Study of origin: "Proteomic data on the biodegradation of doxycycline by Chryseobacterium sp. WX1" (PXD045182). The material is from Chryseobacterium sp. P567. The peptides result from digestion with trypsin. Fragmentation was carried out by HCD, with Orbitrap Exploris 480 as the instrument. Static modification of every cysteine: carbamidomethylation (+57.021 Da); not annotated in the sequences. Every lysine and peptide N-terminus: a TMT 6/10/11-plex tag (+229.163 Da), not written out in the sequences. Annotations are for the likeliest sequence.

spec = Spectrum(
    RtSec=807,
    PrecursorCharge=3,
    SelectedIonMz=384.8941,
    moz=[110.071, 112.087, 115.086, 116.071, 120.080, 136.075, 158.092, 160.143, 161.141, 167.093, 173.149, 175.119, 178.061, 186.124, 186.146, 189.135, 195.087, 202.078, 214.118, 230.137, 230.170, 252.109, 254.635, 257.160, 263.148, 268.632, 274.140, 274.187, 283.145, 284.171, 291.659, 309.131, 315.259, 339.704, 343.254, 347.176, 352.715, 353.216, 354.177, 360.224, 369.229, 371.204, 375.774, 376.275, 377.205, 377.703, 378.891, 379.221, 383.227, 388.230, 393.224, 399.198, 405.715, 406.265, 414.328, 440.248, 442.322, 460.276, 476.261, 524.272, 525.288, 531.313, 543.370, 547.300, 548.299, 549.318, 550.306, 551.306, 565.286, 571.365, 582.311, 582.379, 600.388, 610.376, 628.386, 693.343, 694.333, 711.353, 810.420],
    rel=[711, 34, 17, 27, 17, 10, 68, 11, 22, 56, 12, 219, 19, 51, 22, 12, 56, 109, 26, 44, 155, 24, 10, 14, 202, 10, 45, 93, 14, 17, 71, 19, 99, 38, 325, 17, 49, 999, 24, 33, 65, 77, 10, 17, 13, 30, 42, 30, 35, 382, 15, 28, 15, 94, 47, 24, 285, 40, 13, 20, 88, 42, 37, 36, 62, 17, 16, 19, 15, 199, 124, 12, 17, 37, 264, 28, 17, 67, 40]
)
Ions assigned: 175.12 y(1) +R | 274.19 y(2) +V | 388.23 y(3) +N | 525.29 y(4) +H | 263.15 y(4) 2+ | 582.31 y(5) +G | 291.66 y(5) 2+ | 711.35 y(6) +E | 810.42 y(7) +V | 405.72 y(7) 2+ | 343.25 b(1) +L | 442.32 b(2) +V | 571.37 b(3) +E | 628.39 b(4) +G | 383.23 b(5) 2+ +H | 440.25 b(6) 2+ +N | 158.09 y(1)-NH3 | 257.16 y(2)-NH3 | 371.20 y(3)-NH3 | 254.64 y(4)-NH3 2+ | 565.29 y(5)-NH3 | 283.15 y(5)-NH3 2+ | 693.34 y(6)-H2O | 694.33 y(6)-NH3 | 347.18 y(6)-H2O 2+ | 610.38 b(4)-H2O | 315.26 a(1) | 414.33 a(2) | 543.37 a(3) | 600.39 a(4) | 378.89 parent-H2O 3+ | 379.22 parent-NH3 3+ | 167.09 int. GH-CO | 186.12 int. NV-CO | 195.09 int. GH | 214.12 int. NV | 252.11 int. HN | 309.13 int. GHN | 110.07 Imm-H | 112.09 Imm-R-NH3 | 230.17 tag ion
Peptide candidates:
- LVEGHNVR (99%)
Mods: only the fixed ones
Monoisotopic mass: 1151.6614 Da
Mass error: -0.8 ppm
Cleavages seen: 7 of 7
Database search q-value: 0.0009